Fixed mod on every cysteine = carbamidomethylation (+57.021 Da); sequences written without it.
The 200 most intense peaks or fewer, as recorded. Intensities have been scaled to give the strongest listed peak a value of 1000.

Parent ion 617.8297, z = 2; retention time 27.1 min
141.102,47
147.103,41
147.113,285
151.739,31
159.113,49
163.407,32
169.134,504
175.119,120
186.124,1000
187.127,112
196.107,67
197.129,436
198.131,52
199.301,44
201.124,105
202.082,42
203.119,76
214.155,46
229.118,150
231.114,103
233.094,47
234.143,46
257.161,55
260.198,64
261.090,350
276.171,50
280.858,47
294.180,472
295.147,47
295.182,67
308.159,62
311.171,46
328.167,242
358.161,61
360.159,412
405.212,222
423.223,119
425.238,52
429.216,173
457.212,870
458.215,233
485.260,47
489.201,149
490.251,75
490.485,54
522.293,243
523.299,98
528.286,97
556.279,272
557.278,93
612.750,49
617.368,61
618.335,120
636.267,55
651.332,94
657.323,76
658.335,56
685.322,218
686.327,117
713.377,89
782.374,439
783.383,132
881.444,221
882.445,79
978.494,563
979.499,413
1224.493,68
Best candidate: AGKPVMEVEFK
Chance of being right: 99%
Next best: nothing close
Molecular formula: C56H91N13O16S
Error: +1.7 ppm
Backbone bonds with an ion: 8 of 10
Protein: Heat shock 70 kDa protein (MMYC01_202034, A0A175WDC7)
Residues: 96-106
Order taken from the database: A1-K3
Annotated peaks:
int. PVME: 457.21
y8: 978.49
y2: 294.18
y6: 782.37
y8 M+1: 979.50
int. VME: 360.16
y1: 147.11
int. PVMEV: 556.28
y4: 522.29
int. PVM: 328.17
int. PVME M+1: 458.22
y3-H2O: 405.21
y7: 881.44
int. PVMEVE: 685.32
int. MEVE: 489.20
y6 M+1: 783.38
y3: 423.22
int. PVMEVE M+1: 686.33
y4 M+1: 523.30
y5: 651.33
int. PVMEV M+1: 557.28
y7 M+1: 882.45
y2 M+1: 295.18
int. EVE: 358.16
b3: 257.16
y2-H2O: 276.17

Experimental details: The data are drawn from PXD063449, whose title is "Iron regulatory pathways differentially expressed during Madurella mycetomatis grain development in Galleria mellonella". Taxon: Madurella mycetomatis. Recorded for this sample: strain: MM55; material: mycelia; treatment: iron limitation; time: 7 days; medium: iron-deplete yeast nitrogen base with glucose and glutamine, pH 6.5; extract: SDS lysate, FASP tryptic digest. Digestion: trypsin. The fragmentation method was HCD, and the measurements were made on Q Exactive.